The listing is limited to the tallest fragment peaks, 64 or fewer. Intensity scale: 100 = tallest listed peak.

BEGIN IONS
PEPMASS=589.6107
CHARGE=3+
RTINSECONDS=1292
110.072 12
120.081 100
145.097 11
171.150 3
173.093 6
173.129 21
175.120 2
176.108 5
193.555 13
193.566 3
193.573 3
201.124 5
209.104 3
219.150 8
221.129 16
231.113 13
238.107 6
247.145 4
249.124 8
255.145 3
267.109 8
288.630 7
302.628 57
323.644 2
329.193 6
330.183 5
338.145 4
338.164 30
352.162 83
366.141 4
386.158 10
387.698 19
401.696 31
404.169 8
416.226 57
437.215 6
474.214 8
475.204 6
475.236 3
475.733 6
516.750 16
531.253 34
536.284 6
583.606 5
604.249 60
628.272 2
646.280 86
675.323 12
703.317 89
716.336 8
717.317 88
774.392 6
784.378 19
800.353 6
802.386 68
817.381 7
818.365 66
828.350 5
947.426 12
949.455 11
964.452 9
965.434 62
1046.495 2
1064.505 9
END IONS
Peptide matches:
1. HEHAEVVFTAN(deam)DSGPR [99%]
Mods: deamidation on N11; Theoretical neutral mass: 1765.8020 Da; Protein: Transthyretin (TTR, P02766); Residues: 108-123; Neutral mass: 1765.810 Da
Ions assigned:
175.120,y1
329.193,y3
416.226,y4
531.253,y5
646.280,y6
323.644,y6++
717.317,y7
818.365,y8
965.434,y9
1064.505,y10
267.109,b2
404.169,b3
475.204,b4
238.107,b4++
604.249,b5
302.628,b5++
703.317,b6
352.162,b6++
802.386,b7
401.696,b7++
949.455,b8
475.236,b8++
255.145,y2-NH3
628.272,y6-H2O
800.353,y8-H2O
947.426,y9-H2O
474.214,y9-H2O++
1046.495,y10-H2O
386.158,b3-H2O
784.378,b7-H2O
516.750,b9-H2O++
675.323,a6
774.392,a7
583.606,p-H2O+++
145.097,TA-CO internal
173.093,TA internal
209.104,HA internal
219.150,VF-CO internal
221.129,FT-CO internal
231.113,FT-H2O internal
247.145,VF internal
249.124,FT internal
338.145,EHA internal
437.215,HAEV internal
110.072,H immonium
120.081,F immonium

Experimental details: This sample is of Homo sapiens origin. Conditions of this sample: material: blood plasma. Fragmentation | HCD.